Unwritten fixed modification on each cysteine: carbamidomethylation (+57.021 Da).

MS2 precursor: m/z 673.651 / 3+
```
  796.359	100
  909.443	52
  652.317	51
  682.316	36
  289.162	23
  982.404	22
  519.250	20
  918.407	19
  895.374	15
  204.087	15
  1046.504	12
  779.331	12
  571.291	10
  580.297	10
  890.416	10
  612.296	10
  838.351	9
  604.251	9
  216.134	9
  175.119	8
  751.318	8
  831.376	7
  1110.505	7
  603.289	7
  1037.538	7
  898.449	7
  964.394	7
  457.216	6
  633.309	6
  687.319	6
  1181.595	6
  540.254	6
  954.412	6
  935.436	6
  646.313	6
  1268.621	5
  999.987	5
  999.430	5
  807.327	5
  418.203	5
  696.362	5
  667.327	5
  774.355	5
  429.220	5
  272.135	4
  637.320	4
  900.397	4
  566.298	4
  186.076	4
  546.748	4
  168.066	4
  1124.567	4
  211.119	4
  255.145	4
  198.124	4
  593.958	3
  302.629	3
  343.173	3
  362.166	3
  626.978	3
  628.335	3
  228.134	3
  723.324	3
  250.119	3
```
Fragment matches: 175.12 [y1], 198.12 [int. SK-H2O], 211.12 [b2-NH3], 216.13 [int. SK], 228.13 [int. IN], 272.14 [y2-NH3], 289.16 [y2], 302.63 [b5(2+)], 343.17 [b3], 418.20 [y3], 429.22 [a4], 457.22 [b4], 519.25 [y4], 540.25 [b5-CH4SO], 546.75 [b10-H2O(2+)], 603.29 [b11-H2O(2+)], 604.25 [b5], 612.30 [b11(2+)], 652.32 [precursor-CH4SO(3+)], 682.32 [y5], 687.32 [b6-CH4SO], 723.32 [a6], 751.32 [b6], 774.36 [b7-CH4SO], 779.33 [y6-NH3], 796.36 [y6], 831.38 [b8-CH4SO], 838.35 [b7], 895.37 [b8], 909.44 [y7], 918.41 [b9-CH4SO], 954.41 [a9], 964.39 [b9-H2O], 982.40 [b9], 1037.54 [y8], 1046.50 [b10-CH4SO], 1110.51 [b10], 1124.57 [y9], 1181.60 [y10], 1268.62 [y11]
Interpretation: ARDNM[Oxidation]FSGSKINYTENR (99%)
Chemical formula: C83H131N27O30S; Monoisotopic mass: 2017.9276 Da; Matched intensity: 80%; Cleavages seen: 14 of 16; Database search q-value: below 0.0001; Protein match: Glucose-6-phosphate isomerase (Gpi, P06745); Protein positions: 80-96; Species: Mus musculus; Precursor neutral mass: 2017.931 Da; Stretches of unproven order: A1-D3

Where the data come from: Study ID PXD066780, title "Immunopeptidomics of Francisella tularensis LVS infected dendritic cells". MHC-II (I-Ab) complexes were immunoprecipitated with Y-3P antibody, acid-eluted and cleaned by SCX and C18 solid-phase extraction. Bacterial pellets were lysed in SDC and digested with Lys-C/trypsin. Nano-LC C18 reversed phase with positive-mode HCD DDA on a Q Exactive. No enzymatic digestion preceded the measurement of these peptides. Acquisition was done on Q Exactive.